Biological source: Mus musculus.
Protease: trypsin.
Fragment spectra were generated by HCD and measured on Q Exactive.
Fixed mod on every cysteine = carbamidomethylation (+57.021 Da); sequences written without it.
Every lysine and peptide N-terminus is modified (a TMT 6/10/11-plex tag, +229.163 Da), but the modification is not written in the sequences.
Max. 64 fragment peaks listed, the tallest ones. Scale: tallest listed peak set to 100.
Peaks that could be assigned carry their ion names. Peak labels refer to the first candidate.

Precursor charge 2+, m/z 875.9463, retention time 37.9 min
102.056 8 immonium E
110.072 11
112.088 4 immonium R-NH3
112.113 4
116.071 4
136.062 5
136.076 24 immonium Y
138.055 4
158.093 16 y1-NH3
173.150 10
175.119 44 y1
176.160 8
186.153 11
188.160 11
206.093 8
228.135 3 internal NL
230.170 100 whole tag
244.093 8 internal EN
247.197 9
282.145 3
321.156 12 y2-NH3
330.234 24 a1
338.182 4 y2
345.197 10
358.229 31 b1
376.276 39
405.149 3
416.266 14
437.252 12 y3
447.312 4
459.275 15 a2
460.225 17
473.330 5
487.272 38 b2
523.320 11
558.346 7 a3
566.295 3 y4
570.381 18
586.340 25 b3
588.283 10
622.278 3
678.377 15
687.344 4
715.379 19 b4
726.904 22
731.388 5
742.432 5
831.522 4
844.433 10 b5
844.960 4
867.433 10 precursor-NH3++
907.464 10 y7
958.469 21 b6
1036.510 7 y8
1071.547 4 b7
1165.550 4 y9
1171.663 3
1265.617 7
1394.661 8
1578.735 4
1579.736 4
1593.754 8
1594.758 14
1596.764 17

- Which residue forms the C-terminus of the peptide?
  Arginine, written R.

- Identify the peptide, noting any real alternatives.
  #1 QEVEENLNEVYR (very strong, 99%)

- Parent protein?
  Integrin beta-4 (Itgb4, A2A863), residues 847 to 858.

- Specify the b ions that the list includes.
  b1, b2, b3, b4, b5, b6 and b7.